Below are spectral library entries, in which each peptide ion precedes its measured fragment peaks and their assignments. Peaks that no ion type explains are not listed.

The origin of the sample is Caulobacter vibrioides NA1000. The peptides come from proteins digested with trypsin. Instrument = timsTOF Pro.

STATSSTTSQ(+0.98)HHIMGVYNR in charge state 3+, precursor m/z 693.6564
1. 242.112(106) b3-H2O+
2. 267.107(90) int(Q(+0.98)H)
3. 495.248(48) y8++
4. 517.224(93) b6-H2O+
5. 551.300(50) y4+
6. 605.761(50) b12-NH3++
7. 608.313(84) y5+
8. 671.816(98) y11++
9. 719.324(66) b8-H2O+
10. 737.337(50) b8+
11. 739.353(88) y6+
12. 763.862(57) y13-H2O++
13. 772.869(73) y13++
14. 816.380(139) y14++
15. 852.424(159) y7+
16. 1544.734(230) y13+
17. 1718.784(608) y15+
18. 1819.838(426) y16+
19. 1890.865(1000) y17+
P(correct): 0.90

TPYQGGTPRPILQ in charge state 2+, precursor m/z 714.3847
1. 292.131(19) int(YQ)
2. 362.169(30) b3+
3. 462.237(11) a4+
4. 470.299(13) y4+
5. 490.231(101) b4+
6. 524.804(12) y10-H2O++
7. 525.296(13) y10-NH3++
8. 547.249(31) b5+
9. 641.351(42) b12++
10. 663.861(88) y12++
11. 705.319(32) b7+
12. 723.450(118) y6+
13. 824.500(24) y7+
14. 881.522(31) y8+
15. 938.544(176) y9+
16. 1049.572(31) y10-NH3+
17. 1066.598(103) y10+
18. 1168.615(47) b11+
19. 1229.663(40) y11+
20. 1427.766(1000) precursor+
P(correct): 0.99

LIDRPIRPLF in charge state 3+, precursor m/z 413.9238
1. 385.217(62) int(IDR)
2. 464.301(28) int(PIRP)
3. 481.297(22) b8++
4. 498.292(96) y8-H2O++
5. 532.325(43) y4+
6. 567.362(20) a5+
7. 595.362(28) b5+
8. 742.461(382) y6+
9. 881.533(226) y7-NH3+
10. 898.560(555) y7+
11. 996.560(97) y8-NH3+
12. 1013.592(525) y8+
13. 1126.674(1000) y9+
P(correct): 0.99

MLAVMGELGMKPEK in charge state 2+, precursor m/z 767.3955
1. 217.134(201) a2+
2. 245.132(232) b2+
3. 300.155(65) int(GEL)
4. 316.168(1000) b3+
5. 373.208(313) y3+
6. 387.244(352) a4+
7. 415.236(407) b4+
8. 431.196(81) int(MGEL)
9. 501.304(138) y4+
10. 518.281(51) a5+
11. 546.280(47) b5+
12. 560.283(113) y10++
13. 601.304(122) y11-NH3++
14. 632.347(113) y5+
15. 671.359(95) y6-H2O+
16. 689.365(557) y6+
17. 732.344(113) b7+
18. 802.450(327) y7+
19. 845.429(80) b8+
20. 931.485(138) y8+
21. 988.513(881) y9+
22. 1119.548(966) y10+
23. 1218.622(138) y11+
24. 1289.659(554) y12+
25. 1533.778(814) precursor+
P(correct): 0.99

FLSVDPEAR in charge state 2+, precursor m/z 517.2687
1. 227.101(12) int(PE)
2. 229.131(20) y2-NH3+
3. 233.163(115) a2+
4. 246.155(74) y2+
5. 261.159(39) b2+
6. 330.180(72) b3-H2O+
7. 348.191(20) b3+
8. 375.194(17) y3+
9. 454.237(14) y4-H2O+
10. 455.223(63) y4-NH3+
11. 472.251(1000) y4+
12. 570.249(48) y5-NH3+
13. 587.278(244) y5+
14. 686.348(128) y6+
15. 755.362(24) y7-H2O+
16. 773.378(927) y7+
17. 886.465(107) y8+
P(correct): 0.99